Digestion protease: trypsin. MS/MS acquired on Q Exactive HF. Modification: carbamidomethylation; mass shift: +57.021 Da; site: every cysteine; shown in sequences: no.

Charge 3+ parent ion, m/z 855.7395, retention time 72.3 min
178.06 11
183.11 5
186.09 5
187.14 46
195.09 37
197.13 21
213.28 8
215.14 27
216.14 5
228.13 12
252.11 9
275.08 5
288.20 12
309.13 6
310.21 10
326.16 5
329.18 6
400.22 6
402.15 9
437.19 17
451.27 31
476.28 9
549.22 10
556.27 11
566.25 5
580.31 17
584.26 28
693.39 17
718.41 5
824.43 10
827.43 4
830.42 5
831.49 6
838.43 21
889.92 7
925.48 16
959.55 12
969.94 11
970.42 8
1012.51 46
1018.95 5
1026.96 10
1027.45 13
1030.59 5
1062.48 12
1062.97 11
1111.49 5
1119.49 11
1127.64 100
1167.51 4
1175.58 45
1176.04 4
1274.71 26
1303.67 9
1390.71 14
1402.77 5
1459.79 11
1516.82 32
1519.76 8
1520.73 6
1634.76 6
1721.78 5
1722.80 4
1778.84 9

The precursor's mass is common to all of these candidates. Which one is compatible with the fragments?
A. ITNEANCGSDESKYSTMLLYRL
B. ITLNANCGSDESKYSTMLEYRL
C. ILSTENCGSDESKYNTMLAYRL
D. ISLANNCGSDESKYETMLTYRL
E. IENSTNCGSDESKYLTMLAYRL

Best fit: B
Matched b and y ions by option: 6 for A, 20 for B, 2 for C, 2 for D and 2 for E.

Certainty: confident, 99%
Peak identities:
288.20: y2 +RL
451.27: y3 +Y
580.31: y4 +E
693.39: y5 +L
824.43: y6 +M
925.48: y7 +T
1012.51: y8 +S
1175.58: y9 +Y
1303.67: y10 +K
1390.71: y11 +S
1519.76: y12 +E
1634.76: y13 +D
1778.84: y15 +GS
889.92: y15++
969.94: y16++ +C
1026.96: y17++ +N
1062.48: y18++ +A
1119.49: y19++ +N
1176.04: y20++ +L
215.14: b2 +IT
1167.51: y20-NH3++
197.13: b2-H2O
310.21: b3-H2O
187.14: a2
186.09: internal NA
216.14: internal SK
228.13: internal LN
275.08: internal NC
329.18: internal TLN
400.22: internal TLNA